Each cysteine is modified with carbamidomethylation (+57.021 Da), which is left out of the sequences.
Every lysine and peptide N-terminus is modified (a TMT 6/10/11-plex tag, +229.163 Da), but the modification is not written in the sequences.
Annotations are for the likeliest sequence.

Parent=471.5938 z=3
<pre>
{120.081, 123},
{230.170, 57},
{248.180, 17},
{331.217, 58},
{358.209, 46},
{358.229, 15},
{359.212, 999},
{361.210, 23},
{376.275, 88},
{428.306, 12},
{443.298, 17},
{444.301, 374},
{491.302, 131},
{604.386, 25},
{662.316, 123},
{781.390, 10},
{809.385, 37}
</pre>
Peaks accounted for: 376.275 y1+ +K, 491.302 y2+ +D, 604.386 y3+ +L, 361.210 b1+ +M, 662.316 b3+ +WD, 809.385 b4+ +F, 781.390 a4+, 120.081 imm. F, 230.170 tag ion
Suggested sequence: MWDFLDK, probability 99%
Precursor mass error: +1.4 ppm
Intensity explained: 29%
From protein: Large ribosomal subunit protein uL5 (rplE, A0A6P1ZE47)
Location: 96-102
Taxon: Oceanidesulfovibrio marinus
Precursor neutral mass: 1411.760 Da

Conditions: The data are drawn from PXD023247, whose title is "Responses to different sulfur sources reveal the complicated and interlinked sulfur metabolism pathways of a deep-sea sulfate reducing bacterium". The specimen is from Oceanidesulfovibrio marinus. Experimental condition: run type: fraction series; strain: CS1; material: cells. Proteins were proteolysed with trypsin. Fragmentation by HCD; spectra measured on Q Exactive Plus.